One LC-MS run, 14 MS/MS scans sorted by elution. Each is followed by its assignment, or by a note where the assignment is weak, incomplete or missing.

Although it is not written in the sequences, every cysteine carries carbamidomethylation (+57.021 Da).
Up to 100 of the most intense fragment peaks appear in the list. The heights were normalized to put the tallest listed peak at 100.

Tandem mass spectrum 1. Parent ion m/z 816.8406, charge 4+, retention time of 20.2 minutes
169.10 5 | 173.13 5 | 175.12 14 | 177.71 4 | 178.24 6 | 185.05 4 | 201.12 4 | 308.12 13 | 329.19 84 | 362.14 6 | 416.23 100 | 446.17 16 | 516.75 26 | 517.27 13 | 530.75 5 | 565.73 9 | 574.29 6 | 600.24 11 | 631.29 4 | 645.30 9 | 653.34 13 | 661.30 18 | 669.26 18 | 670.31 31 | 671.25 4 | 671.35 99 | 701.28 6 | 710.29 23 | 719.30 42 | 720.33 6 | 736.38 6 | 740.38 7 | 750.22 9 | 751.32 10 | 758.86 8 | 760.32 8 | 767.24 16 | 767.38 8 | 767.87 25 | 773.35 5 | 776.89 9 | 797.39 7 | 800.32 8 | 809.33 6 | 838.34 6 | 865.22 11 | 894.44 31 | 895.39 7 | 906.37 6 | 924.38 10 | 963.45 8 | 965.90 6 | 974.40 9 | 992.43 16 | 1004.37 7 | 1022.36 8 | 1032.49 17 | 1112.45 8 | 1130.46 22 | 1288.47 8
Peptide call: LSLQHTQQNADGQEDGES[Phospho]ERNSDGSGDPGR (0.30); else LSLQHTQQNADGQEDGESERNS[Phospho]DGSGDPGR (0.25)
The doubt is over which residue is modified.
Peak assignments for the leading candidate:
  173.13 a2
  175.12 y1
  201.12 b2
  329.19 y3
  517.27 b9-NH3 2+
  645.30 y7
  751.32 y15-H3PO4 2+
  760.32 y8
  965.90 y19-H3PO4 2+

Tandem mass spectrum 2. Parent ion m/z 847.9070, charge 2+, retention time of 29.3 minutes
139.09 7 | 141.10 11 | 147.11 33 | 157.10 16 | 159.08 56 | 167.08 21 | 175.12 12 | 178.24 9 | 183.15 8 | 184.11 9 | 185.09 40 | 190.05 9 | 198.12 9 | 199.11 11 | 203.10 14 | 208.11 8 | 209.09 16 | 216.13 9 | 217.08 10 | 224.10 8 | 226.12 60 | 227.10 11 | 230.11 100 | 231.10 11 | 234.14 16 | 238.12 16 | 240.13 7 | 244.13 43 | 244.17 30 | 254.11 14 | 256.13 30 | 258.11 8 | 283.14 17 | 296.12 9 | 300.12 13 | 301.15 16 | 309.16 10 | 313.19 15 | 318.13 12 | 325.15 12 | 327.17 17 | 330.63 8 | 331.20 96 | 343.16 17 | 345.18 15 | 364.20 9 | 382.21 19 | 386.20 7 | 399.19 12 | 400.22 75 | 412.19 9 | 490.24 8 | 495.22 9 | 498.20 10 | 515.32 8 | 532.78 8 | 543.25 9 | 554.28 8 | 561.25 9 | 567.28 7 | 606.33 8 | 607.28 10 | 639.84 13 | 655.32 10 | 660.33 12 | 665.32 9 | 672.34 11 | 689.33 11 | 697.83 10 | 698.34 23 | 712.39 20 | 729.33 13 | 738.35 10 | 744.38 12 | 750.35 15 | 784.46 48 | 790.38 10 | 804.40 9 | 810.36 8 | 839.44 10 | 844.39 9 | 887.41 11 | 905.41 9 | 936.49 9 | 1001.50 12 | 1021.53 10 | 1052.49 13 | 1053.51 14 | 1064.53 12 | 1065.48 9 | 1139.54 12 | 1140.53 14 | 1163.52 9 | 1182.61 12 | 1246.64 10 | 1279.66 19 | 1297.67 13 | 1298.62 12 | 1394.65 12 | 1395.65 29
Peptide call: SAAAPSASST[Phospho]PTAIASPK (0.40); else SAAAPSASS[Phospho]TPTAIASPK (0.35); else SAAAPSAS[Phospho]STPTAIASPK (0.20)
The doubt is over which residue is modified.
Species: Mus musculus
Peak assignments for the leading candidate:
  147.11 y1
  159.08 b2
  230.11 b3
  238.12 internal APS-H2O
  240.13 internal AAP
  244.17 y2
  256.13 internal APS
  283.14 b4-H2O
  301.15 b4
  313.19 y3-H2O
  327.17 internal AAPS
  331.20 y3
  343.16 internal PSAS
  515.32 y5
  689.33 y14-NH3 2+
  697.83 y14 2+
  784.46 y8
  804.40 y17 2+
  1052.49 y10
  1053.51 y10 iso1
  1139.54 y11
  1394.65 y14

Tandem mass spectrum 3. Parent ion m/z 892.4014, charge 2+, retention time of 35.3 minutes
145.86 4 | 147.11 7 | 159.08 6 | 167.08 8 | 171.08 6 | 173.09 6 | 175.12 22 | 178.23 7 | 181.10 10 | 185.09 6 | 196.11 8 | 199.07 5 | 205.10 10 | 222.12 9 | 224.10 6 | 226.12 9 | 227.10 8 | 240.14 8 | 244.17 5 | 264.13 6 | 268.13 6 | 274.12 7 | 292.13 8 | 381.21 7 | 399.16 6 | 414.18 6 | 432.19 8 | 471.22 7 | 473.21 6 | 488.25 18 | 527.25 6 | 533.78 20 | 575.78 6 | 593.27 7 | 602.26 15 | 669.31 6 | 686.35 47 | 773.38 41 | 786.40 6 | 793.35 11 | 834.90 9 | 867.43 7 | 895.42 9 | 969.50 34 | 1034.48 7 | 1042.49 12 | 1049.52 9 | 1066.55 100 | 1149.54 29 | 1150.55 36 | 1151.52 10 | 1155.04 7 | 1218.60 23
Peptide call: FGSTGST[Phospho]PPVSPTPSER (0.45); else FGSTGS[Phospho]TPPVSPTPSER (0.25); else FGST[Phospho]GSTPPVSPTPSER (0.20); else FGS[Phospho]TGSTPPVSPTPSER (0.05)
The doubt is over which residue is modified.
Species: Mus musculus
Peak assignments for the leading candidate:
  159.08 internal TG
  167.08 internal SP-H2O
  175.12 y1
  185.09 internal SP
  205.10 b2
  264.13 a3
  274.12 b3-H2O
  292.13 b3
  381.21 internal PPVS
  432.19 b5-H2O
  471.22 y4-NH3
  488.25 y4
  533.78 y10 2+
  686.35 y6
  773.38 y7
  969.50 y9
  1049.52 y10-NH3
  1066.55 y10

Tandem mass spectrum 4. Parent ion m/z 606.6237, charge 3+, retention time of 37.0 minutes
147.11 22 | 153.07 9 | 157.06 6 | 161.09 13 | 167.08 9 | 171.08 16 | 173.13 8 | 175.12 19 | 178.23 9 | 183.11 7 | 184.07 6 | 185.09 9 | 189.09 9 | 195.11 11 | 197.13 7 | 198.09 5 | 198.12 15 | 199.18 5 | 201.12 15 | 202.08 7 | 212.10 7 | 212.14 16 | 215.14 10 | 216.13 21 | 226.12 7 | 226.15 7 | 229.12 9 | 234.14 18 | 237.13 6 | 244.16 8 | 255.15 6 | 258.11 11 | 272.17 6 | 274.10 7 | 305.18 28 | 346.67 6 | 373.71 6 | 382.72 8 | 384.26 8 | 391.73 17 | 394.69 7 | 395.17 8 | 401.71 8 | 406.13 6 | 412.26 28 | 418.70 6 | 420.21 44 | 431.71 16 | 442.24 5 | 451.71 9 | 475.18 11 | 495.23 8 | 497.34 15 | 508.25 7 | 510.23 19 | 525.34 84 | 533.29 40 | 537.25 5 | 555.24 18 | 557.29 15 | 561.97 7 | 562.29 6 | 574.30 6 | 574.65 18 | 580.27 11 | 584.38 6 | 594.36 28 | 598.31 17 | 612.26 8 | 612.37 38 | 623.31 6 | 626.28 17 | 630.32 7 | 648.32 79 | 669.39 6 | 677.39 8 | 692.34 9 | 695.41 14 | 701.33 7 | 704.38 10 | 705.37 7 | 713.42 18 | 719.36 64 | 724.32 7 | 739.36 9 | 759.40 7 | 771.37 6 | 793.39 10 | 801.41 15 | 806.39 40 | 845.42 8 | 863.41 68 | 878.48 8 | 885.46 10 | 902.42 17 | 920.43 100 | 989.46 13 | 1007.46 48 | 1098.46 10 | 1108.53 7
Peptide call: S[Phospho]KTLLSTSGGSADIDASK (0.85); else SKT[Phospho]LLSTSGGSADIDASK (0.15)
The doubt is over which residue is modified.
Precursor mass error: +2.0 ppm
Species: Mus musculus
Peak assignments for the leading candidate:
  147.11 y1
  161.09 internal ST-CO
  171.08 internal ST-H2O
  173.13 internal LS-CO
  183.11 internal LS-H2O
  184.07 internal SGG-H2O
  189.09 internal ST
  197.13 internal TL-H2O
  198.12 b2-H3PO4
  201.12 internal LS
  202.08 internal SGG
  215.14 internal TL
  216.13 y2-H2O
  229.12 internal DI
  234.14 y2
  274.10 internal SAD
  305.18 y3
  346.67 b6-H2O 2+
  394.69 y8-H2O 2+
  412.26 b4-H3PO4
  420.21 y4
  451.71 y10-H2O 2+
  495.23 y11-H2O 2+
  510.23 b4
  525.34 b5-H3PO4
  533.29 y5
  612.37 b6-H3PO4
  623.31 b5
  630.32 y6-H2O
  648.32 y6
  692.34 b6-H2O
  713.42 b7-H3PO4
  719.36 y7
  793.39 b7-H2O
  806.39 y8
  863.41 y9
  902.42 y10-H2O
  920.43 y10
  989.46 y11-H2O
  1007.46 y11

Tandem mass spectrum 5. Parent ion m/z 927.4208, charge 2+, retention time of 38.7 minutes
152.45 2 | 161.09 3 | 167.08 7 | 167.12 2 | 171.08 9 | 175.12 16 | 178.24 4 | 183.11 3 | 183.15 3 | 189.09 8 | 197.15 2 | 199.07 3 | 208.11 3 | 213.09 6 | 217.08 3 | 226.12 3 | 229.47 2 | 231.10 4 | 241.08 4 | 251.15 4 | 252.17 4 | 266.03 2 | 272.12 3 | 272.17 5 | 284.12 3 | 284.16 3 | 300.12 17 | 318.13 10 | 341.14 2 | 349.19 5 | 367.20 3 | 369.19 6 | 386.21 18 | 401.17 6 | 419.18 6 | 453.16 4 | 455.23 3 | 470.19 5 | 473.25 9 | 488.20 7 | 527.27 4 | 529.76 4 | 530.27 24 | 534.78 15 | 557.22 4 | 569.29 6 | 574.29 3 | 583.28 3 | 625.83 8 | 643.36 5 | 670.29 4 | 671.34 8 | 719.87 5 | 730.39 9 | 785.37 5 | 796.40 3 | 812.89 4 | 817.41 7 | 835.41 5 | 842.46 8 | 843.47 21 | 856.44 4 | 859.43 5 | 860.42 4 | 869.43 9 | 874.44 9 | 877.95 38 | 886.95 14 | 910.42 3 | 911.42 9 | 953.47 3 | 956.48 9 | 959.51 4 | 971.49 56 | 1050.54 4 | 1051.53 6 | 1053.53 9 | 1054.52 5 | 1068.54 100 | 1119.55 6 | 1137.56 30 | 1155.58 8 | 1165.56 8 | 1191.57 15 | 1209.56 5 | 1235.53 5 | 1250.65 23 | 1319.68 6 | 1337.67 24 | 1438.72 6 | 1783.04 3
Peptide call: TSETSIS[Phospho]PPGSSIGSPNR (0.99)
Precursor mass error: +3.6 ppm
Species: Mus musculus
Peak assignments:
  161.09 a2
  171.08 b2-H2O
  175.12 y1
  189.09 b2
  199.07 internal SE-H2O
  213.09 internal ET-H2O
  217.08 internal SE
  231.10 internal ET
  300.12 b3-H2O
  318.13 b3
  369.19 y3-NH3
  386.21 y3
  401.17 b4-H2O
  419.18 b4
  455.23 y4-H2O
  473.25 y4
  488.20 b5-H2O
  530.27 y5
  534.78 y11 2+
  569.29 y12-H3PO4 2+
  625.83 y13-H3PO4 2+
  643.36 y6
  719.87 y15-H3PO4 2+
  730.39 y7
  785.37 b8-H3PO4
  817.41 y8
  874.44 y9
  953.47 y10-H2O
  971.49 y10
  1050.54 y11-H2O
  1051.53 y11-NH3
  1068.54 y11
  1137.56 y12-H3PO4
  1235.53 y12
  1250.65 y13-H3PO4
  1337.67 y14-H3PO4
  1438.72 y15-H3PO4

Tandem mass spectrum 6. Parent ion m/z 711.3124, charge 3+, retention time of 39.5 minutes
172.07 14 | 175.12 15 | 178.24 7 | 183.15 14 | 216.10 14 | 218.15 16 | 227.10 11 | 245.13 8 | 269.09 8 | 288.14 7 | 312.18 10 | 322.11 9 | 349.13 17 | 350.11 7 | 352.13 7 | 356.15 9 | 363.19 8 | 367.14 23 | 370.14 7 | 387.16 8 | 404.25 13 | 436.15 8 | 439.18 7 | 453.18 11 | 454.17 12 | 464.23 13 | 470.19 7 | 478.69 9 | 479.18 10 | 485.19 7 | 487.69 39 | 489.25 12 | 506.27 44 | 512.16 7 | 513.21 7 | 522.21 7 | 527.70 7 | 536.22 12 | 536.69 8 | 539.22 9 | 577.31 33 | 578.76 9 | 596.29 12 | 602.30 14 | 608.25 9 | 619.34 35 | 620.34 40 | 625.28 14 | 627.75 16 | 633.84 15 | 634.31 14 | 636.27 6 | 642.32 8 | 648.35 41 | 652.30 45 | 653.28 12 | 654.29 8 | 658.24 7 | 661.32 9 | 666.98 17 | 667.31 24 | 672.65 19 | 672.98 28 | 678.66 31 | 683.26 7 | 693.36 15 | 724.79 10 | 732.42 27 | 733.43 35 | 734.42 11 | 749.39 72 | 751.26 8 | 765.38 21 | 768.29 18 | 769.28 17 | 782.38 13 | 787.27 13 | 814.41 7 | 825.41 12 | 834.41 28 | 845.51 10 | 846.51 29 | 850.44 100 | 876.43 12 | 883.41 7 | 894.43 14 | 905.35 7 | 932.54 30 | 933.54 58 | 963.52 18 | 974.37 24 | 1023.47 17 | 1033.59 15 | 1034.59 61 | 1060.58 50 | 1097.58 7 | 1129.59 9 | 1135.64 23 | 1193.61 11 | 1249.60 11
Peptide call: DNHSQADHS[Phospho]PLTTAAPFSR (0.99)
Precursor mass error: +1.6 ppm
Peak assignments:
  175.12 y1
  245.13 y2-NH3
  349.13 b3-H2O
  350.11 b3-NH3
  367.14 b3
  436.15 b4-H2O
  453.18 b8 2+
  454.17 b4
  487.69 b9-H3PO4 2+
  489.25 y4-NH3
  506.27 y4
  536.22 b10-H3PO4 2+
  577.31 y5
  633.84 y12-H3PO4 2+
  648.35 y6
  678.66 precursor-H3PO4 3+
  683.26 b12-H2O 2+
  749.39 y7
  751.26 b7-NH3
  768.29 b7
  834.41 y16-H3PO4 2+
  850.44 y8
  905.35 b8
  963.52 y9
  974.37 b9-H3PO4
  1060.58 y10
  1129.59 y11-H3PO4
Likely interfering peptide: GNNTTSLLSQSVAK, charge 2, m/z 710.38; its peaks: b2 172.07, y2 218.15, y4 404.25, y6 619.34, y7 732.42, y8 845.51, y9 932.54, y10 1033.59

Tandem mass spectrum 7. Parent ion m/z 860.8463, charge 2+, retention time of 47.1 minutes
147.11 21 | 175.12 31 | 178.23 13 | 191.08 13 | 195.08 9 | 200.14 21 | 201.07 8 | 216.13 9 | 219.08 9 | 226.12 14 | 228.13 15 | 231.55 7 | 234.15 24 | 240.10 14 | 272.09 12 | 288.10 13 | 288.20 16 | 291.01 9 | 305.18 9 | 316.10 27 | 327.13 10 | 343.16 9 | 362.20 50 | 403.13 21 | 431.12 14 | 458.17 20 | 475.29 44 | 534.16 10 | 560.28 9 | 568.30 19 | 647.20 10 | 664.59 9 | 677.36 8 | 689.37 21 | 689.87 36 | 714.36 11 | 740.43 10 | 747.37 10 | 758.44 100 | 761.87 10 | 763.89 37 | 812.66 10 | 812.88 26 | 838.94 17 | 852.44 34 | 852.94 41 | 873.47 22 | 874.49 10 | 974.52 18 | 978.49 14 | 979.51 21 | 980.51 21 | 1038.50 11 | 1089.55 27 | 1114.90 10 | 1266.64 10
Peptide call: MSDS[Phospho]MDTDPSVLGASK (0.80); else MS[Phospho]DSMDTDPSVLGASK (0.20)
The doubt is over which residue is modified.
Species: Mus musculus
Peak assignments for the leading candidate:
  147.11 y1
  191.08 a2
  201.07 b2-H2O
  216.13 y2-H2O
  219.08 b2
  234.15 y2
  305.18 y3
  316.10 b3-H2O
  362.20 y4
  403.13 b4-H3PO4
  475.29 y5
  740.43 y8-H2O
  758.44 y8
  873.47 y9
  974.52 y10
  1089.55 y11

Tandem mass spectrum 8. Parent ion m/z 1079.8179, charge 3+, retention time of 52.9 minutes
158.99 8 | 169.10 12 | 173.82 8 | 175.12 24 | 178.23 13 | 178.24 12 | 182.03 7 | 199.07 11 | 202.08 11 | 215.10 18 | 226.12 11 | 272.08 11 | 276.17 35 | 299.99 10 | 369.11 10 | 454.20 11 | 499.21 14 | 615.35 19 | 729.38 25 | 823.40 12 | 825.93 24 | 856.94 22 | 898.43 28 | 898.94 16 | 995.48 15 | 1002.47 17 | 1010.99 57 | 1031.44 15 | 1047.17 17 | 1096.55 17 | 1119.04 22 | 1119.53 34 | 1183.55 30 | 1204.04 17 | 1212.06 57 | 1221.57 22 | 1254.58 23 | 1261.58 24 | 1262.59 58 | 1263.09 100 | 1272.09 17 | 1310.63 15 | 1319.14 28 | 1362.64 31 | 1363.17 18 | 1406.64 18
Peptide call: VDNSSLTGESEPQTRS[Phospho]PEFTHENPLETR (0.85); else VDNSSLTGESEPQT[Phospho]RSPEFTHENPLETR (0.15)
The doubt is over which residue is modified.
Precursor mass error: +1.8 ppm
Species: Mus musculus
Peak assignments for the leading candidate:
  175.12 y1
  202.08 internal NS
  215.10 b2
  276.17 y2
  615.35 y5
  729.38 y6
  898.43 y15-H3PO4 2+
  995.48 y8
  1002.47 y16-H2O 2+
  1010.99 y17-H3PO4 2+
  1047.17 precursor-H3PO4 3+
  1096.55 y9
  1119.04 y19-H3PO4 2+
  1183.55 y20-H3PO4 2+
  1212.06 y21-H3PO4 2+
  1262.59 y22-H3PO4 2+
  1263.09 y22-H3PO4 2+ iso1
  1319.14 y23-H3PO4 2+
  1362.64 y24-H3PO4 2+

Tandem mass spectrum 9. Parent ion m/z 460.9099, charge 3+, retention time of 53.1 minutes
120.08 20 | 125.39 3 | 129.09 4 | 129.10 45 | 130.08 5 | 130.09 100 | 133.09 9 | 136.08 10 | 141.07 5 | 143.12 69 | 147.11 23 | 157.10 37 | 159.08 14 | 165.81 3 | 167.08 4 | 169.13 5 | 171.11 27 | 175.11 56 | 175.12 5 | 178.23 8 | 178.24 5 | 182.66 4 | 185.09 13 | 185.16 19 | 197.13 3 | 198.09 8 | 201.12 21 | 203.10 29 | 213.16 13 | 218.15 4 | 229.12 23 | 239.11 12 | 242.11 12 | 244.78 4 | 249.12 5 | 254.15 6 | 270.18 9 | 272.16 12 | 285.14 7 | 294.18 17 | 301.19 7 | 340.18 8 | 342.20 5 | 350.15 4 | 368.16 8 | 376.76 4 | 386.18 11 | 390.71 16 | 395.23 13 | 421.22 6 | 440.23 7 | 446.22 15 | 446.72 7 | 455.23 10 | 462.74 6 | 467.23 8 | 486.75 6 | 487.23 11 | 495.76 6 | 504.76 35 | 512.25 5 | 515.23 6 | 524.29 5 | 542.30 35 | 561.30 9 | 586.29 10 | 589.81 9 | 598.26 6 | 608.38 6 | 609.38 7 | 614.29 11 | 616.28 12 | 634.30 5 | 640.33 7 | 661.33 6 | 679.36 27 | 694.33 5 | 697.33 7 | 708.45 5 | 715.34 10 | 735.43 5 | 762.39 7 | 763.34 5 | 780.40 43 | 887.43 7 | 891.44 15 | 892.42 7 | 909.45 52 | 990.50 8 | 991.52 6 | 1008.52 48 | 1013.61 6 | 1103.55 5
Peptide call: TTGIVETHFTFK (0.99)
Precursor mass error: -0.5 ppm
Peak assignments:
  120.08 imm. F
  129.10 y1-H2O
  130.09 y1-NH3
  141.07 internal TG-H2O
  143.12 internal GI-CO
  147.11 y1
  159.08 internal TG
  171.11 internal GI
  175.11 a2
  185.09 b2-H2O
  185.16 internal IV-CO
  201.12 internal VE-CO
  203.10 b2
  213.16 internal IV
  229.12 internal VE
  239.11 internal TH
  242.11 b3-H2O
  249.12 internal FT
  254.15 internal TGI-H2O
  270.18 internal GIV
  272.16 internal TGI
  285.14 internal HF
  294.18 y2
  340.18 y5 2+
  386.18 internal THF
  390.71 y6 2+
  395.23 y3
  446.22 y7-H2O 2+
  455.23 y7 2+
  487.23 internal THFT
  495.76 y8-H2O 2+
  504.76 y8 2+
  524.29 y4-H2O
  542.30 y4
  561.30 y9 2+
  589.81 y10 2+
  640.33 y11 2+
  679.36 y5
  762.39 y6-H2O
  780.40 y6
  891.44 y7-H2O
  892.42 y7-NH3
  909.45 y7
  990.50 y8-H2O
  1008.52 y8

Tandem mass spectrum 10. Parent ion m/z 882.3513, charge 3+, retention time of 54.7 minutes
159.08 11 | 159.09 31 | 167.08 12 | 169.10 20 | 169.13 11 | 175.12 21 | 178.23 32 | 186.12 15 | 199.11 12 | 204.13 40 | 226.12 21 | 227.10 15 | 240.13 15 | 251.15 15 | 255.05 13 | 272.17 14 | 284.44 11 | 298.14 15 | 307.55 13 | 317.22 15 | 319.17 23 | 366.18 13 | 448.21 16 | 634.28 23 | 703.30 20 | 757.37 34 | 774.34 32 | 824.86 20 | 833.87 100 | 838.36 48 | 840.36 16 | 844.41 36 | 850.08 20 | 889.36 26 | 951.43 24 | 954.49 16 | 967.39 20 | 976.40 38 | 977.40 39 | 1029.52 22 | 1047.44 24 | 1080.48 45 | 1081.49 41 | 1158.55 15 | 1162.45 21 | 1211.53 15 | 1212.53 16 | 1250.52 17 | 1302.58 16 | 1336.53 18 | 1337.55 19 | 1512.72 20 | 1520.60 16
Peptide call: IHDLEDDLEMSSDASDAS[Phospho]GEEGSR (0.90)
Precursor mass error: +7.6 ppm
Species: Mus musculus
Peak assignments:
  175.12 y1
  240.13 b4 2+
  251.15 b2
  319.17 y3
  366.18 b3
  448.21 y4
  634.28 y6
  703.30 y7-H3PO4
  774.34 y8-H3PO4
  838.36 b7
  889.36 y9-H3PO4
  951.43 b8
  976.40 y10-H3PO4
  977.40 y10-H3PO4 iso1
  1047.44 y11-H3PO4
  1080.48 b9
  1162.45 y12-H3PO4
  1211.53 b10
  1212.53 b10 iso1
  1336.53 y14-H3PO4
  1337.55 y14-H3PO4 iso1

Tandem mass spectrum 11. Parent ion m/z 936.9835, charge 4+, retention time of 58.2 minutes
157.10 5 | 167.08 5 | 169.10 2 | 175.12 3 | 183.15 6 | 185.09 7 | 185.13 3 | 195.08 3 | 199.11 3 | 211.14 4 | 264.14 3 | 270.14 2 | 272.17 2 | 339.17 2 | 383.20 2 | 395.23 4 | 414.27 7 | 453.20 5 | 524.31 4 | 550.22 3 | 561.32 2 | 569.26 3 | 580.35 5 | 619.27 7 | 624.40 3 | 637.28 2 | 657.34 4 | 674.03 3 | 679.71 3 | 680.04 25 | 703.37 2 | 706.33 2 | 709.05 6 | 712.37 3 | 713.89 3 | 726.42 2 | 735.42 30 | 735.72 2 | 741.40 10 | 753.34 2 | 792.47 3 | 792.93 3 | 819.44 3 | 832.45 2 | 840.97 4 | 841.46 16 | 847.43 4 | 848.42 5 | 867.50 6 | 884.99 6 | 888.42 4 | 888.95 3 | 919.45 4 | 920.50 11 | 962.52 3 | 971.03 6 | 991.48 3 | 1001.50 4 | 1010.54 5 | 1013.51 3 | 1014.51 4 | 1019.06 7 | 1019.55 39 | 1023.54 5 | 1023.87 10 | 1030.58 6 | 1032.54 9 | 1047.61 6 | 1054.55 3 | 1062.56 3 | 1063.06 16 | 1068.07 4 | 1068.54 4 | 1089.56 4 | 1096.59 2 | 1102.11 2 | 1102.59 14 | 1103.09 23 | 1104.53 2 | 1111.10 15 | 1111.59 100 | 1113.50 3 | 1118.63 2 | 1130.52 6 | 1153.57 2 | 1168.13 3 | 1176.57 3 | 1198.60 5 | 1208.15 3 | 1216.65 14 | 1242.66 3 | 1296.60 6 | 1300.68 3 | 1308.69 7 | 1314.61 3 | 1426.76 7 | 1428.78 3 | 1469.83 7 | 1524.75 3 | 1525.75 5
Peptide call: IAKTPS[Phospho]PPEEPSPLPSPTASPNHTLAPASPAPVRPR (0.95)
Precursor mass error: +0.3 ppm
Peak assignments:
  175.12 y1
  185.13 b2
  270.14 internal PTA
  272.17 y2
  395.23 internal PSPL
  414.27 b4
  453.20 internal PPEE
  524.31 y10 2+
  580.35 b6-H3PO4
  624.40 y5
  637.28 internal PPEEPS
  657.34 b13-H3PO4 2+
  679.71 y20 3+
  706.33 b13 2+
  713.89 b14-H3PO4 2+
  726.42 y14-H2O 2+
  735.42 y14 2+
  792.47 y7
  832.45 y16-NH3 2+
  840.97 y16 2+
  1010.54 y20-NH3 2+
  1019.06 y20 2+
  1030.58 y10-NH3
  1032.54 b10-H3PO4
  1047.61 y10
  1062.56 y21 2+
  1089.56 b22-H3PO4 2+
  1102.59 y22-NH3 2+
  1103.09 y22-NH3 2+ iso1
  1111.10 y22 2+
  1113.50 b10-NH3
  1118.63 y11
  1130.52 b10
  1296.60 b12-H2O
  1300.68 b26-H3PO4 2+
  1314.61 b12
  1426.76 b14-H3PO4
  1469.83 y14
  1524.75 b14
  1525.75 b30 2+

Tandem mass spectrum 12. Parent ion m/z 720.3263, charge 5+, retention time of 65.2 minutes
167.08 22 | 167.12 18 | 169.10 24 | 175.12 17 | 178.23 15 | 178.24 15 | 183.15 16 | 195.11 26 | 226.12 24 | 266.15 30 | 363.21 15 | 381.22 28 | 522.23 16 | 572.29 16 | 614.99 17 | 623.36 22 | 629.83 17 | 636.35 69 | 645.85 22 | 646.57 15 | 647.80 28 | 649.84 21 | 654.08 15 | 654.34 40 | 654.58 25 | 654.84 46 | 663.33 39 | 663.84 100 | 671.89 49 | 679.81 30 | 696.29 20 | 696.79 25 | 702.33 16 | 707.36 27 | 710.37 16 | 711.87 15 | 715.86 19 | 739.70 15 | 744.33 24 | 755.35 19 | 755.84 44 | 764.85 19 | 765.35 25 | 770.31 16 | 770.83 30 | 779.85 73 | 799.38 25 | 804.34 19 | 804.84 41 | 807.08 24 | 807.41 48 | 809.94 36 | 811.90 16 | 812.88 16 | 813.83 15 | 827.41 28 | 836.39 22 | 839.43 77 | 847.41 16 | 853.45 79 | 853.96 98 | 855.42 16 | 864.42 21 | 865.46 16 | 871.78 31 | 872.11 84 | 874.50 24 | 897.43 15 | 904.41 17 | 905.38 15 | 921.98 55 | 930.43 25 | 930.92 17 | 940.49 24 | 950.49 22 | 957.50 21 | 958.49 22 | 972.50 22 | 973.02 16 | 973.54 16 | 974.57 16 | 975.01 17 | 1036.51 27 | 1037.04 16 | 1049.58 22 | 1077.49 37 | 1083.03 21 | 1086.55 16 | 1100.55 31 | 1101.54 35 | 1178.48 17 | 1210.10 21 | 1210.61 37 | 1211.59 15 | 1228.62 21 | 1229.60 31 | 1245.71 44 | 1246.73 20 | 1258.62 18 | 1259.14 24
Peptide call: FRT[Phospho]PSELHNDNFSLSTIAEGSHPNDDPSAPHK (0.60); else FRTPS[Phospho]ELHNDNFSLSTIAEGSHPNDDPSAPHK (0.25)
The doubt is over which residue is modified.
Species: Mus musculus
Peak assignments for the leading candidate:
  381.22 y3
  636.35 y6
  679.81 y13 2+
  696.29 b11 2+
  696.79 b11 2+ iso1
  744.33 y14 2+
  779.85 y15 2+
  804.34 b13-H2O 2+
  804.84 b13-NH3 2+
  836.39 y16 2+
  864.42 b15-H3PO4 2+
  904.41 b15-H2O 2+
  930.43 y18 2+
  950.49 b8-H3PO4
  1077.49 y10

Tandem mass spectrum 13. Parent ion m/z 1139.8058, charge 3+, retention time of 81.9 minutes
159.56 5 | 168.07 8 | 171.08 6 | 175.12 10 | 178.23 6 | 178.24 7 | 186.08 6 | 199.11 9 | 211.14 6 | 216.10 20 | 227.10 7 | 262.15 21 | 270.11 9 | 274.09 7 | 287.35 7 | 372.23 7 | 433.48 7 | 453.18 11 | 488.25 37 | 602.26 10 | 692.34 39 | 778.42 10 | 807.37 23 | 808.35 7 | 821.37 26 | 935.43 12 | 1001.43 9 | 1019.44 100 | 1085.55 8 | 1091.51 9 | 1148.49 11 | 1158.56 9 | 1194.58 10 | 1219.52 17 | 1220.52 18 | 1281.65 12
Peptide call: SQLQALHIGMDSSS[Phospho]IGS[Phospho]GPGDAEPDDGFPESR (0.20); else SQLQALHIGMDSS[Phospho]SIGS[Phospho]GPGDAEPDDGFPESR (0.15); else SQLQALHIGMDSS[Phospho]S[Phospho]IGSGPGDAEPDDGFPESR (0.15); else SQLQALHIGMDS[Phospho]SSIGS[Phospho]GPGDAEPDDGFPESR (0.15)
The doubt is over which residue is modified.
Peak assignments for the leading candidate:
  175.12 y1
  199.11 internal EP-CO
  216.10 b2
  227.10 internal EP
  262.15 y2
  270.11 internal PGD
  488.25 y4
  692.34 y6
  778.42 b7
  807.37 y7
  1001.43 y9-H2O
  1019.44 y9
  1148.49 y10
  1194.58 b11
  1219.52 y11
  1220.52 y11 iso1

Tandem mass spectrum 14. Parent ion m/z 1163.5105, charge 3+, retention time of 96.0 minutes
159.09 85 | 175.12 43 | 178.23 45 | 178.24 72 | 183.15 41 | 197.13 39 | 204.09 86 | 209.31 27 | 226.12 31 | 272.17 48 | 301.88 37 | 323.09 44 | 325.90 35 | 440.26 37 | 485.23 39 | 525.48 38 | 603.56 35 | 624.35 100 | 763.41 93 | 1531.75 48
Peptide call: LLEQAHAPWLWDAWGPDSPSDS[Phospho]SAS[Phospho]PSPAPR (0.10); else LLEQAHAPWLWDAWGPDS[Phospho]PSDSSAS[Phospho]PSPAPR (0.10); else LLEQAHAPWLWDAWGPDSPSDSS[Phospho]AS[Phospho]PSPAPR (0.10); else LLEQAHAPWLWDAWGPDSPS[Phospho]DSSAS[Phospho]PSPAPR (0.05)
The doubt is over which residue is modified.
Peak assignments for the leading candidate:
  159.09 imm. W
  175.12 y1
  272.17 y2
  440.26 y4
  624.35 y6
  763.41 b7
  1531.75 b13

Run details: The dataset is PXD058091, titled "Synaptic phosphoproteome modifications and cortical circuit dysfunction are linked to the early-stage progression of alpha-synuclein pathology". Species of origin: Mus musculus. Recorded for this sample: strain: C57; material: sensorimotor cortex homogenate; treatment: alpha-synuclein preformed fibrils; time: 3 months post-injection; extract: phosphopeptide enrichment (PolyMAC). Digestion enzyme: trypsin. Instrument used: Orbitrap Fusion Lumos. Fragmentation used: HCD.